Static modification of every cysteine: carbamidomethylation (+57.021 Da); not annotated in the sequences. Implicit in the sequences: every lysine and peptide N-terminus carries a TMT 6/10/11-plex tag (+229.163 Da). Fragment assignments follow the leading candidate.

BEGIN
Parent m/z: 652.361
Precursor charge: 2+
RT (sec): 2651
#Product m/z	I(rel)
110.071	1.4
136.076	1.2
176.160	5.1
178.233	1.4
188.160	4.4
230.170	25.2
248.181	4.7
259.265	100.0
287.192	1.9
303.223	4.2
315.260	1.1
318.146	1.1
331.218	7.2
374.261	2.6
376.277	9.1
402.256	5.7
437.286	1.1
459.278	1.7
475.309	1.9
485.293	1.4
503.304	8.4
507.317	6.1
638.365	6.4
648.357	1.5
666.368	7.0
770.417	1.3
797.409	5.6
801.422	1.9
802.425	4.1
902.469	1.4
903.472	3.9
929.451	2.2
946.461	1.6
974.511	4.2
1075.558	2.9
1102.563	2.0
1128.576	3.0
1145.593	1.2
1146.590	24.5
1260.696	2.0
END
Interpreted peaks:
376.277 y1 +K
507.317 y2 +M
638.365 y3 +M
801.422 y4 +Y
902.469 y5 +T
331.218 b1 +T
402.256 b2 +A
503.304 b3 +T
666.368 b4 +Y
797.409 b5 +M
485.293 b3-H2O
648.357 b4-H2O
303.223 a1
374.261 a2
475.309 a3
136.076 Imm-Y
230.170 cleaved tag
Leading candidate: TATYMMK, 0.99
Modified residues: only the fixed ones
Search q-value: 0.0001

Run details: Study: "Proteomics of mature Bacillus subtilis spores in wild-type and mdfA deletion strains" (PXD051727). Organism of origin: Bacillus subtilis PY79. Conditions of this sample: strain: PY79; material: mature spores; extract: high pH reversed-phase peptide fraction; fraction: 6. Digested with trypsin. For these measurements the instrument was Orbitrap Fusion.